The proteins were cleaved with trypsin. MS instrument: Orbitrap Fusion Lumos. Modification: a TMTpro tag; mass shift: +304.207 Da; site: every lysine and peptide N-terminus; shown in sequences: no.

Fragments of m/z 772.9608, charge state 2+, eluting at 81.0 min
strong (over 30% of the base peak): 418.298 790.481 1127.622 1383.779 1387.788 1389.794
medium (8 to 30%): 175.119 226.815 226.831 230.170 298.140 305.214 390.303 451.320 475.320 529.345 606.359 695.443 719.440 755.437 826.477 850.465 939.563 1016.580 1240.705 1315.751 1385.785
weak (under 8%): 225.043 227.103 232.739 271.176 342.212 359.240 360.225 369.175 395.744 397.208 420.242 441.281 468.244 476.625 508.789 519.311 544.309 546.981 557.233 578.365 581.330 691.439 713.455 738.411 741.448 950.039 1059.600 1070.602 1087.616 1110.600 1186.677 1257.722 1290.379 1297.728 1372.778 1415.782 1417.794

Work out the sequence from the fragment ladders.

Neutral mass 1543.907 Da (precursor m/z 772.9608, 2+).

y ladder, starting at 19.018 for water plus a proton, read from the C-terminus:
y1 175.119: +156.101 = R
y3 359.240: +184.121 = possibly A + L/I
y5 529.345: +170.105 = possibly A + V, or G + L/I
y7 755.437: +226.092 = possibly E + P
y8 826.477: +71.040 = A
y9 939.563: +113.086 = L/I
y10 1070.602: +131.039 = M
y11 1127.622: +57.020 = G
Between the last y ion and the whole peptide (MH+): 417.29 = L/I with the terminal +304.21

b ions in order from the N-terminus, measured from a proton (1.007):
b1 418.298: +417.291 = L/I with the terminal +304.21
b2 475.320: +57.022 = G
b3 606.359: +131.039 = M
b4 719.440: +113.081 = L/I
b5 790.481: +71.041 = A
b7 1016.580: +226.099 = possibly E + P
b8 1087.616: +71.036 = A
b9 1186.677: +99.061 = V
b10 1257.722: +71.045 = A
From the final b ion to the whole peptide (MH+ minus water): 269.18 = possibly L/I + R

From b 1257.722, y 175.119 and the neutral mass: 113.08 = L/I

Combined: LGMLA(226.099 Da)AVALR. These steps give only the mass of each gap. Leu and Ile weigh the same, so both are written L.

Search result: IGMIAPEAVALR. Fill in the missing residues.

PE accounts for the 226.099 gap (calc. 226.095).
The whole peptide comes to 1543.908 Da, against 1543.907 measured.

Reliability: secure, 99%
Labelled peaks: 1127.622 y11; 418.298 b1; 790.481 b5; 719.440 b4; 529.345 y5; 826.477 y8; 606.359 b3; 390.303 a1; 755.437 y7; 305.214 tag ion; 939.563 y9; 175.119 y1; 475.320 b2; 298.140 APE internal; 1016.580 b7; 227.103 PE internal; 1070.602 y10; 1087.616 b8; 578.365 a3; 397.208 PEAV internal; 1186.677 b9; 1257.722 b10; 468.244 PEAVA internal; 359.240 y3; 369.175 APEA internal; 738.411 y7-NH3; 581.330 PEAVAL internal; 271.176 y2-NH3; 342.212 y3-NH3; 441.281 y4-NH3; 1110.600 y11-NH3